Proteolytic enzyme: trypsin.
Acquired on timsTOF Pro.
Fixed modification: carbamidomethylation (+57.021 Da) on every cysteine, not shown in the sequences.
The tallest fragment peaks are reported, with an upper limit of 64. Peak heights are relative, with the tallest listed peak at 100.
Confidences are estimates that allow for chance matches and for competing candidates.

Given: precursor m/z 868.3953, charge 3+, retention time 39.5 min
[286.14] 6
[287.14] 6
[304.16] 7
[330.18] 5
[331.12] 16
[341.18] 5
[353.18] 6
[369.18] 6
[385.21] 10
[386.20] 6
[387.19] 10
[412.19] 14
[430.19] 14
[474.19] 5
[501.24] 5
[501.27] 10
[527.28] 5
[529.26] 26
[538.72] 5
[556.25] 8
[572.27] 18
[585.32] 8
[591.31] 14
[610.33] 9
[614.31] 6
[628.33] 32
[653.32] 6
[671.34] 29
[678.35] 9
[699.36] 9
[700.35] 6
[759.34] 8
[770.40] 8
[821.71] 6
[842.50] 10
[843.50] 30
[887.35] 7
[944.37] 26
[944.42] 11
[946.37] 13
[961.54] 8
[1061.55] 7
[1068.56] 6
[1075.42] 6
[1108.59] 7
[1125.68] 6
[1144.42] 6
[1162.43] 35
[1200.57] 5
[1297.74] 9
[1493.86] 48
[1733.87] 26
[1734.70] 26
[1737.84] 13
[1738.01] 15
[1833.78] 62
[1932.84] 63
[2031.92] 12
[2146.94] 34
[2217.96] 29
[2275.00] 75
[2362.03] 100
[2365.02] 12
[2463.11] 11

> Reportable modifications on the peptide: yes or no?
None to report.

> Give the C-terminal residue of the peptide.
Arginine, R.

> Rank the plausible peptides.
* AAVSGADVVVADTWVSMGDTDHDER (secure, 99%)

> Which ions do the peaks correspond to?
2362.03 = y22 | 2275.00 = y21 | 1932.84 = y17 | 1833.78 = y16 | 1162.43 = y10 | 2146.94 = y19 | 671.34 = b8 | 2217.96 = y20 | 1734.70 = y15 | 944.37 = y8 | 572.27 = b7 | 331.12 = int(SGAD) | 2031.92 = y18 | 385.21 = int(ADVV) | 387.19 = int(VADT) | 770.40 = b9 | 556.25 = y4 | 304.16 = y2 | 887.35 = y7 | 287.14 = y2-NH3 | 386.20 = b5 | 1075.42 = y9 | 1144.42 = y10-H2O | 653.32 = b8-H2O

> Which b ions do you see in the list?
b5, b7, b8 and b9.